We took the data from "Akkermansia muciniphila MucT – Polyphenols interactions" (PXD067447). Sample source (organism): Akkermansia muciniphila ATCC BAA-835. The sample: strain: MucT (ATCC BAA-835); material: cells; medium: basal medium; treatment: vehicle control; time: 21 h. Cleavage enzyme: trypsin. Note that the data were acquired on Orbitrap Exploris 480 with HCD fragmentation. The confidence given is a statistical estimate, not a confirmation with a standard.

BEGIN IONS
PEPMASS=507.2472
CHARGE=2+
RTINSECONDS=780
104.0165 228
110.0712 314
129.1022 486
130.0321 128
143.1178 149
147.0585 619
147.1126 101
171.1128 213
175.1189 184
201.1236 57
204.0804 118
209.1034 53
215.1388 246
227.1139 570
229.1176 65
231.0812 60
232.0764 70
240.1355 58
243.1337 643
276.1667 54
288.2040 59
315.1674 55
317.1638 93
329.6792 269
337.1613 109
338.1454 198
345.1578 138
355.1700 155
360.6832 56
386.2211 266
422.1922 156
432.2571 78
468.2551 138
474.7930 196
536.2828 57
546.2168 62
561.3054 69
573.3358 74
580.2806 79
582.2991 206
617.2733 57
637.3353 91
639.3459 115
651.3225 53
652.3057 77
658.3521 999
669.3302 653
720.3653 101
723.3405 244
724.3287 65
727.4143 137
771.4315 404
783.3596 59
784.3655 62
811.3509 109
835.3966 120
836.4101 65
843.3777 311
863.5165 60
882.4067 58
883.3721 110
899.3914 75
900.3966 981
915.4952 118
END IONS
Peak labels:
ion	m/z
y_2 +HA	227.1139
y_3 +Q	355.1700
y_4 +L	468.2551
y_5 +N	582.2991
y_6 +S	669.3302
y_7 +C(+71.04)	843.3777
y_7 2+	422.1922
y_8 +G	900.3966
b_2 +LG	171.1128
b_3 +C(+71.04)	345.1578
y_2-H2O	209.1034
y_3-H2O	337.1613
y_3-NH3	338.1454
y_6-H2O	651.3225
y_6-NH3	652.3057
y_8-NH3	883.3721
a_2	143.1178
a_3	317.1638
internal SNL	315.1674
Imm-H	110.0712
Hits:
  LGC(+71.04)SNLQHA, weak, 45%
  LGC(+71.04)SNIQHA, weak, 45%
Leucine and isoleucine cannot be told apart here.
Neutral mass: 1012.480 Da